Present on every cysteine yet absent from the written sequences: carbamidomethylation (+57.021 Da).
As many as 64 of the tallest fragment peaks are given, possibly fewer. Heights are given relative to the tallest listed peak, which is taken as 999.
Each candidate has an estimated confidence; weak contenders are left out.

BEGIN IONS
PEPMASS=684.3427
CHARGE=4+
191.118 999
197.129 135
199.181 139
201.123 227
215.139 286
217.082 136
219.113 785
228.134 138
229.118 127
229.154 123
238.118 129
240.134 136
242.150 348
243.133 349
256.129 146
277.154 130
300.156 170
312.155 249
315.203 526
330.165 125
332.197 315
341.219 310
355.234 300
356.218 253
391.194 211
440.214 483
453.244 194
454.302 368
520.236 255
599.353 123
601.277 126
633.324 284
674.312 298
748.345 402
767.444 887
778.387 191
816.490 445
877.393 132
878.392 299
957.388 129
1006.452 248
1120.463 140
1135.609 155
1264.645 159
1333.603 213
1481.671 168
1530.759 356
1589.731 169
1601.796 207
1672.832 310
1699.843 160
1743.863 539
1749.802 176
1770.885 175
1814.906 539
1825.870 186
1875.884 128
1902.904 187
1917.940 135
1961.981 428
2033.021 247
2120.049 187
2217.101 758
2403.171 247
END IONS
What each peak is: no ion series assigned
Interpretation: unassigned
Measured neutral mass: 2733.342 Da

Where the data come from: Sample organism: Mus musculus. Conditions of this sample: strain: NOD; material: pancreatic islets. Protease for the digest: trypsin. Acquired on timsTOF. Peaks come from MaxQuant's processed lists, in which most multiply charged fragments are given as 1+.